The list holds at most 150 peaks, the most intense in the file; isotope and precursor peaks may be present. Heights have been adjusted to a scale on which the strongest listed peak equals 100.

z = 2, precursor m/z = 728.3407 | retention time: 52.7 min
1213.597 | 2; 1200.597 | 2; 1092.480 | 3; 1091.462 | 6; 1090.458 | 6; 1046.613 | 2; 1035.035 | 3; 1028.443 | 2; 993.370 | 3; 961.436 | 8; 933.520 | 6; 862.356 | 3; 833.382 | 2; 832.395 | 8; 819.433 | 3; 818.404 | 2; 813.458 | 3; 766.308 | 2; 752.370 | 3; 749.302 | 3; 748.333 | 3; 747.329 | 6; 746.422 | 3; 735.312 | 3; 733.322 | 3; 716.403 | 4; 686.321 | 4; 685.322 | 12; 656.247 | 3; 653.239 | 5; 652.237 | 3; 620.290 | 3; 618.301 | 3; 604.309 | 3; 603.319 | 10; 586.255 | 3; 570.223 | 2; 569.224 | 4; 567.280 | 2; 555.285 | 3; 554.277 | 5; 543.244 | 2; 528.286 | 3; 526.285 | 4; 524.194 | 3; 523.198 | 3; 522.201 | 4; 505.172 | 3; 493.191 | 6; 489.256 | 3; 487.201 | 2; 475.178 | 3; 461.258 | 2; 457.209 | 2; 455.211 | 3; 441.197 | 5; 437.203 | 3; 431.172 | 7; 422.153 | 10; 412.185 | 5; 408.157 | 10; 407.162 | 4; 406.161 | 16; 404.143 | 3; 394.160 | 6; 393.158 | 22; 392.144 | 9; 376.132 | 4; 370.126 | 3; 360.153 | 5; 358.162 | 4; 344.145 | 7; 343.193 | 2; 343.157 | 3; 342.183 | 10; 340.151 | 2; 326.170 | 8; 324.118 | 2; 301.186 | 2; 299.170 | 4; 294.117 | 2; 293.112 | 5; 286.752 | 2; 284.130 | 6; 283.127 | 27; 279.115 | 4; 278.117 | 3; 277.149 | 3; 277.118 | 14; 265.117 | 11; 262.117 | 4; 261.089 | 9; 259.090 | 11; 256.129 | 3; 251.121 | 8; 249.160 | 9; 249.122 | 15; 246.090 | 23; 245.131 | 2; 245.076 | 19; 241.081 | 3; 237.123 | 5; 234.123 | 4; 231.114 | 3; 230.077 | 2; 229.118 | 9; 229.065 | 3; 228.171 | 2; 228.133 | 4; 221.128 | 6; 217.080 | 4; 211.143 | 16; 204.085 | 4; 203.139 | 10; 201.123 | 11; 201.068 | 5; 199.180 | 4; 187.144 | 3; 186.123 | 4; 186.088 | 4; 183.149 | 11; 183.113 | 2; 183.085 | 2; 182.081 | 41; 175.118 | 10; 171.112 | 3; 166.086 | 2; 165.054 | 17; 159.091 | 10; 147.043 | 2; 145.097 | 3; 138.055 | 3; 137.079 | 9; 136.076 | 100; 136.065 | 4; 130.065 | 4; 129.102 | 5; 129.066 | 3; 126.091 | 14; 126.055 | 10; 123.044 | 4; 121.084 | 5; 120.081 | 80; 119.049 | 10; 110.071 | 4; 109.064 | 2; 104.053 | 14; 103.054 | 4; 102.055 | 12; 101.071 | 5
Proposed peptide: VEDPLMFEEYIA
Confidence: probable, 90%
Other candidates: n/a
Share of listed intensity explained: 36%
From protein: Larval serum protein 1 alpha chain (Lsp1alpha, P11995)
Residues the ladder does not order: V1-E2, E9-Y10, I11-A12
Marked peaks: y2 at 203.139 | b2 at 229.118 | b3 at 344.145 | b4 at 441.197 | b5 at 554.277 | b6 at 685.322 | b7 at 832.395 | b8 at 961.436 | a2 at 201.123 | a5 at 526.285 | internal DPL at 326.170 | internal PLM at 342.183 | internal EEY-18 at 404.143 | internal FEE at 406.161 | internal MFE at 408.157 | internal EEY at 422.153 | internal EDPL at 455.211 | internal DPLM at 457.209 | internal FEEY at 569.224 | imm E at 102.055 | imm M at 104.053 | imm F at 120.081 | imm Y at 136.076 | imm F M+1 at 121.084 | imm Y M+1 at 137.079 | internal FEE M+1 at 407.162 | b5 M+1 at 555.285 | internal FEEY M+1 at 570.223 | b6 M+1 at 686.321

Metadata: The sample was sourced from Drosophila melanogaster. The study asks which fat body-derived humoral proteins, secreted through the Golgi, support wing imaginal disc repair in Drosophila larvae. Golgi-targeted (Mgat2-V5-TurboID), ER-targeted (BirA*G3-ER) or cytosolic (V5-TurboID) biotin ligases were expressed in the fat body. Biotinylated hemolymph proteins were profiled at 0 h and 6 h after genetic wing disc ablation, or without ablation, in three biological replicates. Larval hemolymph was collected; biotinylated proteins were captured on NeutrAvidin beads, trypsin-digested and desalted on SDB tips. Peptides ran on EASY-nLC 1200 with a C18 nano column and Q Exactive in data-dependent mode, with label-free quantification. The sample: material: larval hemolymph; genotype: fat body Mgat2-V5-TurboID (Golgi-targeted); treatment: wing disc ablation. Digestion was done with trypsin. The instrument was Q Exactive, and the fragmentation method was HCD.